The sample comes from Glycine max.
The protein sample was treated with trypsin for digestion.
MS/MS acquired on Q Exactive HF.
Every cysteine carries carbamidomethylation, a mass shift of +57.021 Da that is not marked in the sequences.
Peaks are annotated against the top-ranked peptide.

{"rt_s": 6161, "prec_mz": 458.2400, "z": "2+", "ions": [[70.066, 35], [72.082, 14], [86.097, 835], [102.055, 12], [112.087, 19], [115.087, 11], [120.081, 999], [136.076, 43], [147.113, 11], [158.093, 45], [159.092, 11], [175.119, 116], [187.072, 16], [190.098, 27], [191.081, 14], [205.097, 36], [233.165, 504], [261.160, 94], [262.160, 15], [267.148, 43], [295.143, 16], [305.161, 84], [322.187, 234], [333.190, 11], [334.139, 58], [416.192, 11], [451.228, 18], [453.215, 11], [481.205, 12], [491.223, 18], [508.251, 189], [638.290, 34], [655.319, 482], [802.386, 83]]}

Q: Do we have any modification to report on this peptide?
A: No, none to report.

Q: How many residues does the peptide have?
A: A total of 7 residues.

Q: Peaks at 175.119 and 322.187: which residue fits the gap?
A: The spacing comes out at 147.068. That corresponds to phenylalanine (F), residue mass 147.068.

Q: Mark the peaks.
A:
175.119,y1
322.187,y2
451.228,y3
508.251,y4
655.319,y5
802.386,y6
261.160,b2
158.093,y1-NH3
305.161,y2-NH3
491.223,y4-NH3
638.290,y5-NH3
233.165,a2
187.072,internal GE
205.097,internal FG
267.148,internal FF-CO
295.143,internal FF
334.139,internal FGE
481.205,internal FFGE
86.097,imm. L/I
102.055,imm. E
112.087,imm. R-NH3
120.081,imm. F

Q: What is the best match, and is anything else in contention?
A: LFFGEFR
Confidence: 0.99
Other candidates: none in contention